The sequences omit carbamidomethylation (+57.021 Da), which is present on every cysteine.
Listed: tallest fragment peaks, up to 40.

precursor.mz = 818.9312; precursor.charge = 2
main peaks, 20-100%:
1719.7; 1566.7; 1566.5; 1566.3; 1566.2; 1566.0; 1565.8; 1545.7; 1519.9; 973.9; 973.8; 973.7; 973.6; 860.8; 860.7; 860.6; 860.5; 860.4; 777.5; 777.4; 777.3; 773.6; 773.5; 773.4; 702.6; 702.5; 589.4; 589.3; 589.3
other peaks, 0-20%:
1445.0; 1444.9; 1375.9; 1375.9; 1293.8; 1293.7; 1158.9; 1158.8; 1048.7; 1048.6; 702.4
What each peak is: y5 = 589.3, y6 = 702.5, y7 = 773.5, b7 = 777.4, y8 = 860.6, y9 = 973.7, b10 = 1048.7, y11 = 1158.8, b13 = 1375.9, b14-H2O = 1444.9
Interpretation: DSIYNAISALDIVSR (prob. 99%)
Mods: none | Precursor error: +0.6 ppm | Share of listed intensity explained: 27% | Protein: Ribonucleoside-diphosphate reductase (TS59_0936, A0AAE2EI24)

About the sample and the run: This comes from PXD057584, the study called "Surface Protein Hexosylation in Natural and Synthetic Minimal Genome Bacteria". The study covers Mycoplasmoides genitalium G37 and Mycoplasma mycoides subsp. capri str. GM12. Experimental condition: strain: JCVI-Syn3A; material: membrane-enriched cell fraction; genotype: synthetic minimal genome; medium: SP4 medium with 3 mg/mL maltose; time: stationary phase; extract: trypsin/Lys-C digest, C18 cleanup. Protease: trypsin. Data acquired on LTQ Orbitrap Velos Pro. Low-resolution MS/MS; allow 0.5 m/z on fragment masses.